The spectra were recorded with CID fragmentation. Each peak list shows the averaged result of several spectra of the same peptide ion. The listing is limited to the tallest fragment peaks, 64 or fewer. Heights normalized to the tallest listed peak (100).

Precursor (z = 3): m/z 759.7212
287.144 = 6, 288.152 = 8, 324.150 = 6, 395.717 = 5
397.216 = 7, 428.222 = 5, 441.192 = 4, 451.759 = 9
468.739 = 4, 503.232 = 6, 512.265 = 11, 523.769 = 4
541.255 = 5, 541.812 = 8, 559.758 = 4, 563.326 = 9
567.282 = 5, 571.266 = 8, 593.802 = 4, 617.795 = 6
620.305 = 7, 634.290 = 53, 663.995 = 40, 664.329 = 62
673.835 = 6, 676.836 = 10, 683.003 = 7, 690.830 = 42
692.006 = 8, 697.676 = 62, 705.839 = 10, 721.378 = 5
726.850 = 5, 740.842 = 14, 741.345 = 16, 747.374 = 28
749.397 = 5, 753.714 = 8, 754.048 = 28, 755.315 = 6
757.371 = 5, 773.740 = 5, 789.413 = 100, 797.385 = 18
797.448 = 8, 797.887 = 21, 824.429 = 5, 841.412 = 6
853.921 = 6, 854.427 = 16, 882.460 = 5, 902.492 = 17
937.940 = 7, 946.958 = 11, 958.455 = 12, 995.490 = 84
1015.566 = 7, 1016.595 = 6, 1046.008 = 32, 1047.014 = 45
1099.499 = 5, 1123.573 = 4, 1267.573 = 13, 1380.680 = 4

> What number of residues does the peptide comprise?
19 residues long.

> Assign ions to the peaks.
- y4, 512.27
- y7, 958.46
- y12^2, 740.84
- y13^2, 797.39
- y14^2, 853.92
- y15^2, 946.96
- y16^2, 995.49
- y16^3, 664.00
- y17^2, 1046.01
- y17^3, 697.68
- b3, 288.15
- b5, 571.27
- b7, 797.45
- y15-H2O^2, 937.94
- parent-H2O^3, 753.71
- parent-NH3^3, 754.05
- internal-PWL, 397.22
- internal-IAGW, 428.22
- y16^3+i, 664.33
- y12^2+i, 741.35
- y13^2+i, 797.89

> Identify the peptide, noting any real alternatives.
1) SVTPWLIAGWHAPWYTTYK | 99%